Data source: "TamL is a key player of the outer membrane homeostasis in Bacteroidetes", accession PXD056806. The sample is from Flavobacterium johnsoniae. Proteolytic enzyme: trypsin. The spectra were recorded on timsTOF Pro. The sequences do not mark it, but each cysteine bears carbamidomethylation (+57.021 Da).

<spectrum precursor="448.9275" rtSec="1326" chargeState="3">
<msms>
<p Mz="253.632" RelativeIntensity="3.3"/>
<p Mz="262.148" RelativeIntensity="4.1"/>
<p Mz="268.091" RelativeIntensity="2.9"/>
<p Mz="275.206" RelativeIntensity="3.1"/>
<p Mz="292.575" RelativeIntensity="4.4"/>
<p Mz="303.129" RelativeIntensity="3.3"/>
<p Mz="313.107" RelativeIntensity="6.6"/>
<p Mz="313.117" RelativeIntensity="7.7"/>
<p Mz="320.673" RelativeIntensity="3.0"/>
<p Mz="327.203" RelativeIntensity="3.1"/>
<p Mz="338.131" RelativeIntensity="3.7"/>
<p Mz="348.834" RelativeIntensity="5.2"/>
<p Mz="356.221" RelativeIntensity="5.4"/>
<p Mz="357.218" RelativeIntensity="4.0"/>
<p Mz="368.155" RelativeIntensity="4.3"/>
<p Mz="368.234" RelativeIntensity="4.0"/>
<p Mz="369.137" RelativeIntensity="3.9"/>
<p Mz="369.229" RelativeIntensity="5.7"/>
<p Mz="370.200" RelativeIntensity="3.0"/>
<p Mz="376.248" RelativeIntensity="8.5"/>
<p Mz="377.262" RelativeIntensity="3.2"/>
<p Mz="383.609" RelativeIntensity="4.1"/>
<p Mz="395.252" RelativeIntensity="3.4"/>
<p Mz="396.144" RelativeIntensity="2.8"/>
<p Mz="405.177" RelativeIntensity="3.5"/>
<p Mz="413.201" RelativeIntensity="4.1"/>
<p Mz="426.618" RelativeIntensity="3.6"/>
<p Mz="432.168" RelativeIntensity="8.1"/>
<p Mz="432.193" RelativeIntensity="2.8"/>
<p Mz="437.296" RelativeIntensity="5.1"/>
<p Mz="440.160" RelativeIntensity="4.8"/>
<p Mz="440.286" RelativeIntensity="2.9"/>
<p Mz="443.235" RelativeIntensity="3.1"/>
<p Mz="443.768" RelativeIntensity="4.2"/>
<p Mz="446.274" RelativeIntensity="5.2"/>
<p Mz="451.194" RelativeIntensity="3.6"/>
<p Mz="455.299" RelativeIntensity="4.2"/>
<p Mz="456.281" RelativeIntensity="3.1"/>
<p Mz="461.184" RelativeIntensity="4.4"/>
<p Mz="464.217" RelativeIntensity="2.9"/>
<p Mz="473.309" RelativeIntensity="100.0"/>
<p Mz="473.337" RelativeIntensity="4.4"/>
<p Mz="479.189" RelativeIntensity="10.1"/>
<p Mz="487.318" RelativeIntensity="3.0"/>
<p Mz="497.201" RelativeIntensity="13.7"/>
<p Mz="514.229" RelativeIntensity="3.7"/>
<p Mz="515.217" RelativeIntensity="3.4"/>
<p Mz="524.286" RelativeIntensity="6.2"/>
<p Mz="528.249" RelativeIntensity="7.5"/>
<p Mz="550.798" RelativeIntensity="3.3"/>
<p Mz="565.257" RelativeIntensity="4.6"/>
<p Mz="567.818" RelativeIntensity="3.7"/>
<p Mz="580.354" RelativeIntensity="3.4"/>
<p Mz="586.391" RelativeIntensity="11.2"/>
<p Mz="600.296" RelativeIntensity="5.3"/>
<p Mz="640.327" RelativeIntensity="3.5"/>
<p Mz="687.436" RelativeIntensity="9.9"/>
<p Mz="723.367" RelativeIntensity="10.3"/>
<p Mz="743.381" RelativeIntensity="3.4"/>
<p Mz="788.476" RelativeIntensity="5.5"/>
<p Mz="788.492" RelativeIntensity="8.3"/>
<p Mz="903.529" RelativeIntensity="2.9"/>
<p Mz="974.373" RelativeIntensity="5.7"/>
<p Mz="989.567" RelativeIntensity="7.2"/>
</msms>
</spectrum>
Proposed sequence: LIESNTTIPTKK (firm)
PTMs: none
Molecular formula: C59H105N15O20
Intensity explained: 43%
Cleavages seen: 7 of 11
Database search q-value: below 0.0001
From protein: Chaperone protein DnaK (dnaK, A5FGL1)
Protein positions: 405-416
Measured neutral mass: 1343.761 Da
Order not fixed by the main ion series: L1-E3, S4-N5
Annotated peaks:
275.206 → y2+ +KK
376.248 → y3+ +T
473.309 → y4+ +P
586.391 → y5+ +I
687.436 → y6+ +T
788.492 → y7+ +T
989.567 → y9+ +SN
356.221 → b3+ +LIE
455.299 → y4-H2O+
456.281 → y4-NH3+
550.798 → y10-H2O++
640.327 → b6-H2O+
303.129 → internal SNT
327.203 → internal PTK
440.286 → internal IPTK